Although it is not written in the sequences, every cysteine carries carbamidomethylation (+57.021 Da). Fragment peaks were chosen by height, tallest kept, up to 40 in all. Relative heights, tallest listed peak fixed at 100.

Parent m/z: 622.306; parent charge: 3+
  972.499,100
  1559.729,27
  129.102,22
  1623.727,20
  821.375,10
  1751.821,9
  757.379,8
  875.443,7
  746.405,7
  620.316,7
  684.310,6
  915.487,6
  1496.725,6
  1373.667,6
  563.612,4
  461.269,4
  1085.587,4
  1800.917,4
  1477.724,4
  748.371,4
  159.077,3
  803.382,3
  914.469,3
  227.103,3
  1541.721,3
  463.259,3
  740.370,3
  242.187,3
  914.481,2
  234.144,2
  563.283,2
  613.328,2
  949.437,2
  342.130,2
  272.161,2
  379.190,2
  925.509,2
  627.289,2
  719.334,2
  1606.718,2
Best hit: LKGELM[Oxidation]DLQHGSAFM[Oxidation]R - confident
Molecular formula: C79H129N23O25S2
Calculated monoisotopic mass: 1863.8971 Da
Matched intensity: 34%
From protein: L-lactate dehydrogenase (LOC113506948, A0A5H1ZR53)
Fragment annotation: 242.187: b2; 620.316: y6-CH4SO; 627.289: y5; 684.310: y6; 719.334: y12++; 757.379: y7-CH4SO; 803.382: b7; 821.375: y7; 949.437: y8; 1373.667: y12-CH4SO; 1559.729: y14-CH4SO; 1606.718: y14-NH3; 1623.727: y14; 1751.821: y15

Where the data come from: Species in the dataset: Spodoptera frugiperda and Trichoplusia ni. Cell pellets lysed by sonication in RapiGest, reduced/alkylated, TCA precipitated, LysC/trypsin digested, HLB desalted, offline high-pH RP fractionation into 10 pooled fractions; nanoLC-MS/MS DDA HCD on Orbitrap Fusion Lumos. Recorded for this sample: strain: High Five; material: cells; extract: tryptic peptides, high pH reversed-phase prefractionated; method: MaxQuant Andromeda peak list, HCD FTMS. The digestion used trypsin. Processing: isotope clusters collapsed and converted to charge 1; other peaks left as measured.